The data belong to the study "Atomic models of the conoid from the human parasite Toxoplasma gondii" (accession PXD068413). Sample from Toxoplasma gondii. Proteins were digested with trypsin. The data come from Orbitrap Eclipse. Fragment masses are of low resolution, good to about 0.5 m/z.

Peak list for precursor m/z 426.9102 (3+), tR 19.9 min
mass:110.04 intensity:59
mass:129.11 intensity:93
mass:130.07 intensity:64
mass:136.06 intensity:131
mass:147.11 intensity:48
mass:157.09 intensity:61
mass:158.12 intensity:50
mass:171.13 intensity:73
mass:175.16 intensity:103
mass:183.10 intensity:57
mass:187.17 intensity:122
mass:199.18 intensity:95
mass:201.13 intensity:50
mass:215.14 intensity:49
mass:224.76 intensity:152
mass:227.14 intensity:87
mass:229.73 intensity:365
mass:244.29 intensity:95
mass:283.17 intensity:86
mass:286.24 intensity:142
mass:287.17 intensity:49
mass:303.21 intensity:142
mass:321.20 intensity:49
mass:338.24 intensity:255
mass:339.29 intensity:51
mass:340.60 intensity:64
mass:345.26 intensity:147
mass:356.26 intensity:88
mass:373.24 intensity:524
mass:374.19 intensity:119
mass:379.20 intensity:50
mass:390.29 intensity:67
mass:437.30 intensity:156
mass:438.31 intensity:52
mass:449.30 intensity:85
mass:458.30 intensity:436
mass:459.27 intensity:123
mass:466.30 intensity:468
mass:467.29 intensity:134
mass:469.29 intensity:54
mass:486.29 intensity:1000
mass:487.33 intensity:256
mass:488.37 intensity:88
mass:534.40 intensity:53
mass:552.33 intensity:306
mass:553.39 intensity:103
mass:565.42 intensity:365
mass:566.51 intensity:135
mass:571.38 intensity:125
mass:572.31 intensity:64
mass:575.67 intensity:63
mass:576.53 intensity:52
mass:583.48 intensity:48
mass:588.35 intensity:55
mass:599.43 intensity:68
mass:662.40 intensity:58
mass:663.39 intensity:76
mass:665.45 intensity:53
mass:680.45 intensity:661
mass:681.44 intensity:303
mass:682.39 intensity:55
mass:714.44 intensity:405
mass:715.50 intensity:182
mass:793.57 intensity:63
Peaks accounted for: y1 (147.11); y2 (303.21); y3 (466.30); y4 (565.42); y5 (680.45); y6 (793.57); b3 (373.24); b3²⁺ (187.17); b4 (486.29); b5 (599.43); b6 (714.44); y1-H2O (129.11); y2-NH3 (286.24); y3-NH3 (449.30); y5-H2O (662.40); y5-NH3 (663.39); b2-NH3 (227.14); b3-NH3 (356.26); b4-NH3 (469.29); a3 (345.26); a4 (458.30); Y immonium (136.06); b3+i (374.19); y3+i (467.29); b4+i (487.33); y4+i (566.51); y5+i (681.44); b6+i (715.50)
Candidate sequences:
1. SREIIDVYRK, probability 0.99
Modifications: none
Elemental formula: C56H95N17O17
Calculated mass: 1277.7092 Da
Intensity explained: 66%
Cleavages seen: 7 of 9
Organism: Toxoplasma gondii
Neutral mass: 1277.709 Da